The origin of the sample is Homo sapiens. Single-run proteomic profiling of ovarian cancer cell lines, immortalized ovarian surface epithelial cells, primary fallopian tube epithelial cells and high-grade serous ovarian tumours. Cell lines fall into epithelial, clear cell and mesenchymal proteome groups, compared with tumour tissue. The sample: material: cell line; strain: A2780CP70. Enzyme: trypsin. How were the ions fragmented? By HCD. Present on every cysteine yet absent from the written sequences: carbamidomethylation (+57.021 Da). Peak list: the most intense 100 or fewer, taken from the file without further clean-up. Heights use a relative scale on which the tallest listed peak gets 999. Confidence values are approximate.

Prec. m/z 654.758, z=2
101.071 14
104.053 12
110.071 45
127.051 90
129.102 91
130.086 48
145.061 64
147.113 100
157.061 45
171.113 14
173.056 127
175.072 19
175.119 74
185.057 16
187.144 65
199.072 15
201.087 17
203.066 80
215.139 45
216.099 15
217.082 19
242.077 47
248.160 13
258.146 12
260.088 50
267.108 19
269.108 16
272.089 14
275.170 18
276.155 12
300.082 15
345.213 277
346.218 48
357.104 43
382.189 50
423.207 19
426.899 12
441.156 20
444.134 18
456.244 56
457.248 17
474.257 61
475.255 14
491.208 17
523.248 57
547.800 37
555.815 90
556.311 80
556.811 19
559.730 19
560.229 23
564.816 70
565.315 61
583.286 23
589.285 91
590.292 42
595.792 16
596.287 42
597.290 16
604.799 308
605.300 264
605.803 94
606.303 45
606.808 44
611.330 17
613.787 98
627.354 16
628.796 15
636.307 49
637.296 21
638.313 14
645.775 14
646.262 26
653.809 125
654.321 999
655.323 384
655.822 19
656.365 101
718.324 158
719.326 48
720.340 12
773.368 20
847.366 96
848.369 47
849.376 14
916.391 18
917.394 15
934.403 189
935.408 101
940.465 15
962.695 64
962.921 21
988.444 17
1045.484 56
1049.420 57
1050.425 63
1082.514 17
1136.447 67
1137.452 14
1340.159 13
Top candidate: GDSDSEEDEPTK (confident)
Modifications: none
Molecular formula: C50H77N13O28
Calculated mass: 1307.5001 Da
Share of listed intensity explained: 36%
Backbone bonds with an ion: 10 of 11
Protein match: Proline-rich protein PRCC (PRCC, Q92733)
Protein positions: 155-166
Measured neutral mass: 1307.501 Da
Order not fixed by the main ion series: G1-D2
Fragment ions: 129.102 is y1-H2O+, 130.086 is y1-NH3+, 145.061 is a2+, 147.113 is y1+, 173.056 is b2+, 175.072 is internal DS-CO, 185.057 is internal DS-H2O, 199.072 is internal SE-H2O, 203.066 is internal DS, 217.082 is internal SE, 242.077 is b3-H2O+, 248.160 is y2+, 260.088 is b3+, 345.213 is y3+, 346.218 is y3+ isotope, 357.104 is b4-H2O+, 444.134 is b5-H2O+, 456.244 is y4-H2O+, 457.248 is y4-H2O+ isotope, 474.257 is y4+, 559.730 is y10-H2O++, 560.229 is y10-NH3++, 589.285 is y5+, 590.292 is y5+ isotope, 718.324 is y6+, 719.326 is y6+ isotope, 847.366 is y7+, 848.369 is y7+ isotope, 849.376 is y7+ 2nd isotope, 916.391 is y8-H2O+, 917.394 is y8-H2O+ isotope, 934.403 is y8+, 935.408 is y8+ isotope, 1049.420 is y9+, 1050.425 is y9+ isotope, 1136.447 is y10+, 1137.452 is y10+ isotope